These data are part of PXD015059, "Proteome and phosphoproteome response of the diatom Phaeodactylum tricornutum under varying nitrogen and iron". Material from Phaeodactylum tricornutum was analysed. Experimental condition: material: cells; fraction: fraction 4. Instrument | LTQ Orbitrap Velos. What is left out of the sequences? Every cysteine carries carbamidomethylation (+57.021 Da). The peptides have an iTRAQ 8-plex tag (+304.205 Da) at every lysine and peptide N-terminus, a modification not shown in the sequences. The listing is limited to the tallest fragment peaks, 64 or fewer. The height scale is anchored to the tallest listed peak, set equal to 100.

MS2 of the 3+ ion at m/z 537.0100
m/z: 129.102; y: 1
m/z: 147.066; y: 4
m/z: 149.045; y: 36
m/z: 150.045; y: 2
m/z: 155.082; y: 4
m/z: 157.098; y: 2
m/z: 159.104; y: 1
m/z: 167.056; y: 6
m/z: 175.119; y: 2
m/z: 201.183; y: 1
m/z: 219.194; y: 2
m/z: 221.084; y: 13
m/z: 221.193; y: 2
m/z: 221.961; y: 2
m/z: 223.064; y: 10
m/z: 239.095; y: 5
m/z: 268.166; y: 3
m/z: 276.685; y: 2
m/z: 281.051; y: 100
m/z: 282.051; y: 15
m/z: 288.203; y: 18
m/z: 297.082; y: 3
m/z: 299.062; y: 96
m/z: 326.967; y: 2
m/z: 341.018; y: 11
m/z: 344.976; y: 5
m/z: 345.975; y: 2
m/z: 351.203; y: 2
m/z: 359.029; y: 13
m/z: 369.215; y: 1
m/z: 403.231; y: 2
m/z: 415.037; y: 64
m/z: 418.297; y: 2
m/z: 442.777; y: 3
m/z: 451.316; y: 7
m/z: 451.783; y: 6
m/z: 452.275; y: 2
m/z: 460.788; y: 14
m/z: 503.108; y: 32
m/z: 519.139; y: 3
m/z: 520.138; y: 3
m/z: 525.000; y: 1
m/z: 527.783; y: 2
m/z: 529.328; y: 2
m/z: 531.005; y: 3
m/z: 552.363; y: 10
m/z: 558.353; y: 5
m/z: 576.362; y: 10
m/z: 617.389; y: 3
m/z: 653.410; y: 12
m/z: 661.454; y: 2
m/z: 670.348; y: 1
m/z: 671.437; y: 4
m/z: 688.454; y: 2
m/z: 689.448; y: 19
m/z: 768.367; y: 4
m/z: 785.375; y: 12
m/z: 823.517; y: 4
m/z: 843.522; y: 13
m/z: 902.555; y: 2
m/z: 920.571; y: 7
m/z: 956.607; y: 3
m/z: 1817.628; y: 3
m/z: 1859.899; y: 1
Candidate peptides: {"LGTLPGLTTK": "very high, 99%"}
Modified residues: only the fixed ones
Chemical formula: C59[13C]14H129N17[15N]2O20
Calculated monoisotopic mass: 1608.0072 Da
Explained intensity: 21%
Order not shown by the fragments: G2-T3
Fragment assignments:
689.448: b4
460.788: y6++
843.522: b6
653.410: y3
552.363: y2
576.362: b3
451.316: y1
920.571: y6
451.783: y6-H2O++
558.353: b3-H2O
823.517: y5
671.437: b4-H2O
531.005: p-H2O+++
956.607: b7
268.166: int. LPG
418.297: b1
452.275: y6-NH3++
276.685: y2++
661.454: a4
902.555: y6-H2O
369.215: int. GTLP